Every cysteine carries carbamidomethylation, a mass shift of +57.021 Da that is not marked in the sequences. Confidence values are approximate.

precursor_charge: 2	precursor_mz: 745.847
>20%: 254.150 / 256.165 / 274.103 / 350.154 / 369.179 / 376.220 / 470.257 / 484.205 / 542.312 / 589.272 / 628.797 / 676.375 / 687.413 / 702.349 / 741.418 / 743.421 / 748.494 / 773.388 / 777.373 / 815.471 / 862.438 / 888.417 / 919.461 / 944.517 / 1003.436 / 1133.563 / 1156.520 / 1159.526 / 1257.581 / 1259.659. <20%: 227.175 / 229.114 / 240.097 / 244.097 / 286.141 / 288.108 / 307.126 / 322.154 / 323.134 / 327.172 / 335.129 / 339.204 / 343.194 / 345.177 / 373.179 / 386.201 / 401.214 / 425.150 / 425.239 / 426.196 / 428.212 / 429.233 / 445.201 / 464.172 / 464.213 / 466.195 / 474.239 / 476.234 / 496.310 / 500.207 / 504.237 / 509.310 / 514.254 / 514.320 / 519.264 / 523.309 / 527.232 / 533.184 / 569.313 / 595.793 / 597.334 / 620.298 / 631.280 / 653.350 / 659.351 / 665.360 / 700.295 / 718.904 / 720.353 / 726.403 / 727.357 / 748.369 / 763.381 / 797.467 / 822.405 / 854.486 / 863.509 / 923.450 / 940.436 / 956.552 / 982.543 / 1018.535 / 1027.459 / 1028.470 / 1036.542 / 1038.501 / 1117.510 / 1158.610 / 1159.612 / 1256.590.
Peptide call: SFPGVDDAIDNANR [firm]
PTMs: none
Formula: C62H95N19O24
Calculated mass: 1489.6797 Da
Bond coverage: 8 of 13
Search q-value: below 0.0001
Order not shown by the fragments: S1-F2, G4-V5, N11-R14
Peak annotations:
ion	m/z
y4+	474.239
y5+	589.272
y6+	702.349
y7+	773.388
y8+	888.417
y9+	1003.436
y11+	1159.526
y12+	1256.590
y12++	628.797
b7-H2O+	700.295

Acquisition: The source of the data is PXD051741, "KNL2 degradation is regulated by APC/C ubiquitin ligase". Sample origin: Arabidopsis thaliana. Recorded for this sample: extract: IgG bead affinity purification, in-gel tryptic digest. Cleavage enzyme: trypsin. Recorded on maXis.